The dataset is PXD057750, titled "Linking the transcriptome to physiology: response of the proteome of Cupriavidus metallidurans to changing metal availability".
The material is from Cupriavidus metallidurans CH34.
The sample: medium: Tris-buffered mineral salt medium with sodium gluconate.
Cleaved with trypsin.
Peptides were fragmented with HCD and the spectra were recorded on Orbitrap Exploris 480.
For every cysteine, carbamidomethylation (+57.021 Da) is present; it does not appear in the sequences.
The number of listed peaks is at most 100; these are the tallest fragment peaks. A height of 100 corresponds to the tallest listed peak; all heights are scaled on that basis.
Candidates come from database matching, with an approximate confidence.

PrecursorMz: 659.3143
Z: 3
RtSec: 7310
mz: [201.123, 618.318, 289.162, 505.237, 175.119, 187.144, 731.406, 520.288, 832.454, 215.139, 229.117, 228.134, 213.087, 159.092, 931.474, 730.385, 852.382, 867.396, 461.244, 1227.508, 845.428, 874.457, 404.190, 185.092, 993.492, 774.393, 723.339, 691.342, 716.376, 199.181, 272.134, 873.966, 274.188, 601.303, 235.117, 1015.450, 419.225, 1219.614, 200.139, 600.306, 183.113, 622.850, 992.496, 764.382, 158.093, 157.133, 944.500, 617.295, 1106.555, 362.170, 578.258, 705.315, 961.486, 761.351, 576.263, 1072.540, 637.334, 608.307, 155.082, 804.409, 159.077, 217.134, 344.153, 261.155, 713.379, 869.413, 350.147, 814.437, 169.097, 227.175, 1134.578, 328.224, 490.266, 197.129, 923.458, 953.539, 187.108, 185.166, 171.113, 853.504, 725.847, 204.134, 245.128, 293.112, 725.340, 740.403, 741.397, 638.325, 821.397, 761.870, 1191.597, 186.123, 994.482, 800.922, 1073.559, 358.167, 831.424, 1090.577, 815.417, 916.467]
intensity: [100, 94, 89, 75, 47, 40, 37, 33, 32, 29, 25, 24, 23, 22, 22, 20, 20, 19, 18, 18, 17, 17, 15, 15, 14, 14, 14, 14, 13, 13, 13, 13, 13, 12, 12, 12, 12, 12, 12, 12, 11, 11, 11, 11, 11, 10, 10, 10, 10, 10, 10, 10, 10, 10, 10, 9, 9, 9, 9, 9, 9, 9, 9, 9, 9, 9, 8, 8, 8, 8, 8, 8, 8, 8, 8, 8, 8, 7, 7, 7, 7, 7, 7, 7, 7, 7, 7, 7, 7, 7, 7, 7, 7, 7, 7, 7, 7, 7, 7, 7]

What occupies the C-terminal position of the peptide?
R, that is, arginine.

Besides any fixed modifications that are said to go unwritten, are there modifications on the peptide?
No, nothing to report.

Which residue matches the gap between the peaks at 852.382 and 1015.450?
Here the gap is 163.068, a match for tyrosine (Y) with its residue mass of 163.063.

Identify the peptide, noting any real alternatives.
FPTYVDEYETLLTDNR
Assignment confidence: 0.99

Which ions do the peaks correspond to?
158.09 [y1-NH3], 175.12 [y1], 217.13 [a2], 245.13 [b2], 272.13 [y2-NH3], 289.16 [y2], 328.22 [int(TLL)], 362.17 [int(PTY)], 404.19 [y3], 505.24 [y4], 576.26 [int(PTYVD)], 600.31 [y5-H2O], 601.30 [y5-NH3], 608.31 [b5], 618.32 [y5], 705.32 [b6-H2O], 723.34 [b6], 725.34 [y12-H2O++], 725.85 [y12-NH3++], 731.41 [y6], 814.44 [y7-H2O], 815.42 [y7-NH3], 832.45 [y7], 852.38 [b7], 961.49 [y8], 1015.45 [b8], 1106.56 [y9-H2O], 1227.51 [b10-H2O]

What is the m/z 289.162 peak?
At m/z 289.162 the ion is y2, which denotes the last 2 residues (NR), charge 1+.

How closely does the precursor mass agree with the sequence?
The calculated m/z comes out at 659.3143, for an error of 0.0 ppm.